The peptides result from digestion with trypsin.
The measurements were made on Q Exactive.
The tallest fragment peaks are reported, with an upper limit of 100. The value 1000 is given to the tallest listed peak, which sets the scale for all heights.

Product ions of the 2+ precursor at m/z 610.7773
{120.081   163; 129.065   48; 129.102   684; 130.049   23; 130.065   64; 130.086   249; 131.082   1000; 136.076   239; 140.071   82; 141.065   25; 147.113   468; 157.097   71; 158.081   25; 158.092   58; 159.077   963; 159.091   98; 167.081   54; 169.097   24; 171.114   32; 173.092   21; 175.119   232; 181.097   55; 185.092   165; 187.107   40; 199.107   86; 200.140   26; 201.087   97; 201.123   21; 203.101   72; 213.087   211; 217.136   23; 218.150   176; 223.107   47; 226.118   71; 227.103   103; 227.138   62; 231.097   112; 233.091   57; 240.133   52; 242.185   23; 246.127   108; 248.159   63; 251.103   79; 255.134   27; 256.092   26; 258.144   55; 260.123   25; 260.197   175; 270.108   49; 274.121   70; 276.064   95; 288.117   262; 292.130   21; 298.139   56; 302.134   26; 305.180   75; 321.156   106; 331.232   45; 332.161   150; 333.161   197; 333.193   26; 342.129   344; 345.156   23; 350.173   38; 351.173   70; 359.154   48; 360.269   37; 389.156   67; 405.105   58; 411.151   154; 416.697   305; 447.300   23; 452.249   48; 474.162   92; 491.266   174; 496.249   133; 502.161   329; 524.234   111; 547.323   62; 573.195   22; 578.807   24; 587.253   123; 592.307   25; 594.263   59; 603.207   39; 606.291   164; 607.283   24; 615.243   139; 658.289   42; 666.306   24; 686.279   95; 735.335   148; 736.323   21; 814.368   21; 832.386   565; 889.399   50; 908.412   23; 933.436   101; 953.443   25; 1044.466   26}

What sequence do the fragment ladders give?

The precursor ion at m/z 610.7773 carries charge 2+, so its neutral mass is 1219.540 Da.

y ions read from the C-terminal end; the starting point is water plus a proton (19.018):
y1 147.113: +128.095 = K
y2 218.150: +71.037 = A
y3 331.232: +113.082 = L/I
y4 491.266: +160.034 = C(+57.02)
y5 606.291: +115.025 = D
y6 735.335: +129.044 = E
y7 832.386: +97.051 = P
y8 933.436: +101.050 = T
MH+ exceeds the last y ion by 287.11, corresponding to perhaps T + W (order unknown)

Stepping through the b ions from the N-terminus, beginning from a proton (1.007):
b2 159.077: +158.070 = perhaps A + S, or G + T (order unknown)
b3 288.117: +129.040 = E

Sequence with mass gaps: <158.070>ETPEDC[Carbamidomethyl]LAK. Each L may be isoleucine.

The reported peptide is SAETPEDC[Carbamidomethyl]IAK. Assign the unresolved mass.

158.070 Da is SA, whose residues add up to 158.069.
The peptide's calculated mass is 1219.539 Da.

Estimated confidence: near certain
Marked peaks: {"y1-18": 129.102, "y1-17": 130.086, "a2": 131.082, "b2-18": 141.065, "y1": 147.113, "b2": 159.077, "internal TP-28": 171.114, "internal AE-28": 173.092, "internal TP-18": 181.097, "internal TP": 199.107, "y2-18": 200.140, "internal AE": 201.087, "y2-17": 201.123, "internal ET-28": 203.101, "internal ET-18": 213.087, "y2": 218.150, "internal PE": 227.103, "internal ET": 231.097, "internal C[Carbamidomethyl]I-28": 246.127, "a3": 260.123, "b3-18": 270.108, "internal C[Carbamidomethyl]I": 274.121, "internal DC[Carbamidomethyl]": 276.064, "b3": 288.117, "internal AET": 302.134, "y3": 331.232, "internal PED": 342.129, "internal EDC[Carbamidomethyl]": 405.105, "y7(2+)": 416.697, "y4": 491.266, "internal PEDC[Carbamidomethyl]": 502.161, "y5": 606.291, "internal PEDC[Carbamidomethyl]I": 615.243, "internal PEDC[Carbamidomethyl]IA": 686.279, "y6": 735.335, "y7": 832.386, "y8": 933.436, "y9-18": 1044.466}